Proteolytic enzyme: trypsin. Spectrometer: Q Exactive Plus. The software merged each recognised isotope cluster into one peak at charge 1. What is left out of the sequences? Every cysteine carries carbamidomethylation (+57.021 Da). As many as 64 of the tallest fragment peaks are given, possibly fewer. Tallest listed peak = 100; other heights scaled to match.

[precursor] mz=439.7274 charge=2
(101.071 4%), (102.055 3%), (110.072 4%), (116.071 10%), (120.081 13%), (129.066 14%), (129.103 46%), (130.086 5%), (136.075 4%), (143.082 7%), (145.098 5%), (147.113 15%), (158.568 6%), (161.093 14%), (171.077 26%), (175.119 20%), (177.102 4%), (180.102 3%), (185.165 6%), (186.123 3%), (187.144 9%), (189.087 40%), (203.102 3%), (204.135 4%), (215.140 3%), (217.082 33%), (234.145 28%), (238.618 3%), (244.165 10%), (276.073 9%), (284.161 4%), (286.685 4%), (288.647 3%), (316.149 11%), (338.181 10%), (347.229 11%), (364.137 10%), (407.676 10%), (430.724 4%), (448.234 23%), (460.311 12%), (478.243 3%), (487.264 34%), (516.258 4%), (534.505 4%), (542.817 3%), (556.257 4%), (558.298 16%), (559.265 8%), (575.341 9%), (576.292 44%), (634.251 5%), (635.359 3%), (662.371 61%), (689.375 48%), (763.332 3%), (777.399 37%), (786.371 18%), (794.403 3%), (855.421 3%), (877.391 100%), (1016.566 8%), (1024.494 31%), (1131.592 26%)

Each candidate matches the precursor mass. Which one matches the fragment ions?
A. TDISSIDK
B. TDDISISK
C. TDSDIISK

Chosen: C (TDSDIISK).

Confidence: 99%
Assigned peaks: 129.103 y1-H2O, 130.086 y1-NH3, 147.113 y1, 189.087 a2, 217.082 b2, 234.145 y2, 316.149 SDI internal, 347.229 y3, 430.724 precursor-H2O^2, 460.311 y4, 575.341 y5, 662.371 y6, 777.399 y7